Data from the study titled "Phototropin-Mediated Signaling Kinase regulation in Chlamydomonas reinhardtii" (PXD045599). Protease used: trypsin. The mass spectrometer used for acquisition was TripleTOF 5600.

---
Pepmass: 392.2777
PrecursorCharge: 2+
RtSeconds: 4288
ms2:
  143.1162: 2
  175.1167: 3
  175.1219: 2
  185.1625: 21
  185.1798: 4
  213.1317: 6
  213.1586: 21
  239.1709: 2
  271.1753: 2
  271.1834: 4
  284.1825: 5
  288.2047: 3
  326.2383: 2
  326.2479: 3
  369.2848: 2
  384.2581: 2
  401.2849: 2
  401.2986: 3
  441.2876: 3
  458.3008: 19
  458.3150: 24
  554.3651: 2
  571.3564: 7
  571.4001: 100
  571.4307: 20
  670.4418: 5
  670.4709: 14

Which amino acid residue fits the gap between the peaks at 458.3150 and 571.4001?
Gap 113.0851: leucine or isoleucine (L/I), residue mass 113.0841.

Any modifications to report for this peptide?
Modifications to report: none.

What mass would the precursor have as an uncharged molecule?
782.541 Da; that is (m/z − 1.00728) times 2.

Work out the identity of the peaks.
175.1167	y1 +R
288.2047	y2 +I
401.2849	y3 +L
458.3150	y4 +G
571.4001	y5 +L
670.4709	y6 +V
213.1586	b2 +IV
326.2479	b3 +L
271.1753	y2-NH3
384.2581	y3-NH3
441.2876	y4-NH3
554.3651	y5-NH3
185.1625	a2

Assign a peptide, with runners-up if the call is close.
* IVLGLIR [confident]

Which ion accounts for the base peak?
That's y5 at m/z 571.4001, in other words the last 5 residues (LGLIR), charge 1+.

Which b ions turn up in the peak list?
b2 and b3.

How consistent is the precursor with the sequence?
The calculated value is m/z 392.2762, and the resulting error is +3.9 ppm.